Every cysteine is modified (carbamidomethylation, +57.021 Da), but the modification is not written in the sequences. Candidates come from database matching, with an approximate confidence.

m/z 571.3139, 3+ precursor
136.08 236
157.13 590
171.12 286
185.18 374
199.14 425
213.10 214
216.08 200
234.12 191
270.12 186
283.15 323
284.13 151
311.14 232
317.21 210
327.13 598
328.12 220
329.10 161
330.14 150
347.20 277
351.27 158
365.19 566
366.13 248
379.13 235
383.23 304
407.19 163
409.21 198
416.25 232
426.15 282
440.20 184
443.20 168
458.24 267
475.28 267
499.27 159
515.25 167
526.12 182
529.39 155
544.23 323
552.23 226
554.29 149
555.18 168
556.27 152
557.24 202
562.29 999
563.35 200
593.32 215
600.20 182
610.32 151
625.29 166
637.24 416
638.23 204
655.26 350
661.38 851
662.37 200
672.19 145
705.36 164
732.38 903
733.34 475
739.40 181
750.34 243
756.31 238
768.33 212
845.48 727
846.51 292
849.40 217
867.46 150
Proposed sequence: FYDQTIVLAVSQLSK
Match confidence: 0.99
Other possibilities: none close
PTMs: none
Chemical formula: C79H126N18O24
Mass error: +0.4 ppm
Matched intensity: 50%
Backbone bonds with an ion: 12 of 14
Protein match: NAD(P)H dehydrogenase, subunit NdhF3 family (Tery_3853, Q10XX9)
Organism: Trichodesmium erythraeum
Measured neutral mass: 1710.920 Da
Fragment annotation: 136.08 imm Y | 216.08 y2-H2O | 234.12 y2 | 283.15 a2 | 311.14 b2 | 347.20 y3 | 426.15 b3 | 458.24 y4-NH3 | 475.28 y4 | 529.39 y10 2+ | 554.29 b4 | 562.29 y5 | 563.35 y5 13C | 610.32 b11-H2O 2+ | 637.24 b5-H2O | 655.26 b5 | 661.38 y6 | 662.37 y6 13C | 732.38 y7 | 733.34 y7 13C | 750.34 b6-H2O | 768.33 b6 | 845.48 y8 | 846.51 y8 13C | 849.40 b7-H2O | 867.46 b7

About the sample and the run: Sample source (organism): Trichodesmium erythraeum IMS101. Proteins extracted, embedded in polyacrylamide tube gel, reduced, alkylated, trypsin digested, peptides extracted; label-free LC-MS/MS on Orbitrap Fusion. Sample conditions: strain: IMS101. The protease used was trypsin. The instrument was Orbitrap Fusion. Expect fragment mass errors of up to 0.5 m/z.